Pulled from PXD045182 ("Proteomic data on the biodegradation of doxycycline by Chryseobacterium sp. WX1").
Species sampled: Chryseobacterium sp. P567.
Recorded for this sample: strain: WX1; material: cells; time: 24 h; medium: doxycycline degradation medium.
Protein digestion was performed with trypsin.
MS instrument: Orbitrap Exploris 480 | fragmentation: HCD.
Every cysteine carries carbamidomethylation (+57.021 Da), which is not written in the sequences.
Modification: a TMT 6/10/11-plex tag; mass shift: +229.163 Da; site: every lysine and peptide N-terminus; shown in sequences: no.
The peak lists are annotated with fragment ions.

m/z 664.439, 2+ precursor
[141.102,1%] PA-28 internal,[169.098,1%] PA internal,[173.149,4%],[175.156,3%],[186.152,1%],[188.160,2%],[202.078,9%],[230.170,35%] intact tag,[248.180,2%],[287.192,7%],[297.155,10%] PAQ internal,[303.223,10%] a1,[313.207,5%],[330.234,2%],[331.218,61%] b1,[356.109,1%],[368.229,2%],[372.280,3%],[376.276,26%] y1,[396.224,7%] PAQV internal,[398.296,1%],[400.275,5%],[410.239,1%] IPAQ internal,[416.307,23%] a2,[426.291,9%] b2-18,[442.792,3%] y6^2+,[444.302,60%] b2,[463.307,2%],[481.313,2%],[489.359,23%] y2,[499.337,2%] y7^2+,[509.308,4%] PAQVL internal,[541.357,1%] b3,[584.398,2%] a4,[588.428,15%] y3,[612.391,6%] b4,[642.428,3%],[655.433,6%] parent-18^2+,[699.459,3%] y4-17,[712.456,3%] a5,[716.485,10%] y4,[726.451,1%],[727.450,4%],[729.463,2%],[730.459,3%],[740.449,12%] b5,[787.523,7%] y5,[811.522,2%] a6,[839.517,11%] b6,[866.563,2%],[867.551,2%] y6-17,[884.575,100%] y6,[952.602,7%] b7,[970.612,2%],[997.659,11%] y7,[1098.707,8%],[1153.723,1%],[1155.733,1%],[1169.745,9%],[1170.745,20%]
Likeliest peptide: TIPAQVLK, probability 99%
PTMs: only the fixed ones
Calculated monoisotopic mass: 1326.8641 Da
Bond coverage: 7 of 7
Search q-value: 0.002
Observed mass: 1326.863 Da
Specificity: one end was not made by the enzyme